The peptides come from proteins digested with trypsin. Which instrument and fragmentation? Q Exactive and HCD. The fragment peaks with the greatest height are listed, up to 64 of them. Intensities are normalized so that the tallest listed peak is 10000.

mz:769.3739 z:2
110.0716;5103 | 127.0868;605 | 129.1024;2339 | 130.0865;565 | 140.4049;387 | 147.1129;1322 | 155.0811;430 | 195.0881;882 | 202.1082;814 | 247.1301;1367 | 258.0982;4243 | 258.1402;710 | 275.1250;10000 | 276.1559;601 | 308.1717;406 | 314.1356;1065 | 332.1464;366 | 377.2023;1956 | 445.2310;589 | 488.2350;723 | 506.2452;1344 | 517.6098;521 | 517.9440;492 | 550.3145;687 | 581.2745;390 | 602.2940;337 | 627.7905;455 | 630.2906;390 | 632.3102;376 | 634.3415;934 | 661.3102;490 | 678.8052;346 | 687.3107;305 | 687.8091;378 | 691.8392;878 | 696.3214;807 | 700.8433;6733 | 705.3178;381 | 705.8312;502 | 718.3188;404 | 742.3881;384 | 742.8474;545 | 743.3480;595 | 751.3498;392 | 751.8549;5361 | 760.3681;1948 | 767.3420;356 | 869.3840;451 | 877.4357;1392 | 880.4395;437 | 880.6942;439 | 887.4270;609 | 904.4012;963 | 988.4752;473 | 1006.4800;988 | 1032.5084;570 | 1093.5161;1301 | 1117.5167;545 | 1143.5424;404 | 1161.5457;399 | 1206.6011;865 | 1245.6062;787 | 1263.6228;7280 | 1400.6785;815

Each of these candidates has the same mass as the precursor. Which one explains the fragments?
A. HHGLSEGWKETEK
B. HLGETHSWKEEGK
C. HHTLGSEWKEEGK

The peptide is HHGLSEGWKETEK (A).

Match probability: 0.99
Matched peaks:
275.13: b2
1263.62: y11
700.84: y12^2
110.07: immonium H
129.10: y1-H2O
377.20: y3
760.37: prec-H2O^2
877.44: y7
247.13: a2
506.25: y4
147.11: y1
1093.52: y9
314.14: b3-H2O
1006.48: y8
904.40: b8
634.34: y5
195.09: HG internal
691.84: y12-H2O^2
1206.60: y10
1400.68: y12
696.32: b12^2
1245.61: y11-H2O
488.24: y4-H2O
276.16: y2
445.23: b4
1032.51: b9
130.09: y1-NH3
661.31: b6
988.48: y8-H2O
308.17: HGL internal
1143.54: b10-H2O
1161.55: b10
581.27: b10^2
687.81: b12-NH3^2
632.31: y11^2
332.15: b3
687.31: b12-H2O^2